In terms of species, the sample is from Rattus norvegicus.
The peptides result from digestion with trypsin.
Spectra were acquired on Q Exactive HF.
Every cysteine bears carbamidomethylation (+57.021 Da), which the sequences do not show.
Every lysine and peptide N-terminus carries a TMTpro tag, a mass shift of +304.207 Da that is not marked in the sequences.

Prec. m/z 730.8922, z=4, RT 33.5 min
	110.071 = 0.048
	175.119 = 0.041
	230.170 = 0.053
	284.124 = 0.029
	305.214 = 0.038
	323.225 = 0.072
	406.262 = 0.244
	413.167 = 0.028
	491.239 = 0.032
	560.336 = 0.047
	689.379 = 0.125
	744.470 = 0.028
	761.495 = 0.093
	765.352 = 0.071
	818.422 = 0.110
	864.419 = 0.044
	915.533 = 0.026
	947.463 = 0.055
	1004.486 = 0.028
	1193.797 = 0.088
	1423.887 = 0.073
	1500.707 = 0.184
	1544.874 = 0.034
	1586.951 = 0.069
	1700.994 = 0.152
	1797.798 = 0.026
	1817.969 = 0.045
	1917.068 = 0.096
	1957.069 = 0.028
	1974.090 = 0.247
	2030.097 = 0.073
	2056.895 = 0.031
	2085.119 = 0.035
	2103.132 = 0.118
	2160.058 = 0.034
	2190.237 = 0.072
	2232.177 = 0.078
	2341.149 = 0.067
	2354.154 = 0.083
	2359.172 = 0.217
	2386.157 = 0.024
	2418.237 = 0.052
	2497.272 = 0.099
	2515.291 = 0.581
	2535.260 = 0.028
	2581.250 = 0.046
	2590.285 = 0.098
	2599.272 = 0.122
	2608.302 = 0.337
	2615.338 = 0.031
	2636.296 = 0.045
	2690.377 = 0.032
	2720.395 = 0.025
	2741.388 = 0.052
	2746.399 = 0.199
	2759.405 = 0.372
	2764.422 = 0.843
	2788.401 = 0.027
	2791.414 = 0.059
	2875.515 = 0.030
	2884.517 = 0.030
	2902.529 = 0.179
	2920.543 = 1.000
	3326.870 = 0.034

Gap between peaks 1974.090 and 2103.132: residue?
A residue mass of 129.043, that of glutamate (E), matches the observed gap of 129.042.

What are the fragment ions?
y1 +R: 175.119
y4 +PGK: 761.495
y5 +K: 1193.797
y7 +TE: 1423.887
y8 +Y: 1586.951
y9 +N: 1700.994
y11 +SE: 1917.068
y12 +G: 1974.090
y13 +E: 2103.132
y14 +E: 2232.177
y16 +GE: 2418.237
y17 +P: 2515.291
b1 +T: 406.262
b3 +PG: 560.336
b4 +E: 689.379
b5 +E: 818.422
b6 +E: 947.463
b7 +G: 1004.486
b14: 2160.058
y4-NH3: 744.470
y12-NH3: 1957.069
y13-H2O: 2085.119
y17-H2O: 2497.272
precursor: 2920.543
PGE internal: 284.124
PGEE internal: 413.167
tag ion: 305.214

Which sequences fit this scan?
1. TPGEEEGSENYTEKPGKR: 0.99

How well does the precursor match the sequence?
Taking 730.8922 as the calculated m/z, the error equals 0.0 ppm.

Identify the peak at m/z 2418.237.
m/z 2418.237 is labelled y16, which refers to the last 16 residues (GEEEGSENYTEKPGKR), charge 1+.

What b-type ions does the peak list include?
b1, b3, b4, b5, b6, b7 and b14.

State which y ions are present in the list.
y1, y4, y5, y7, y8, y9, y11, y12, y13, y14, y16 and y17.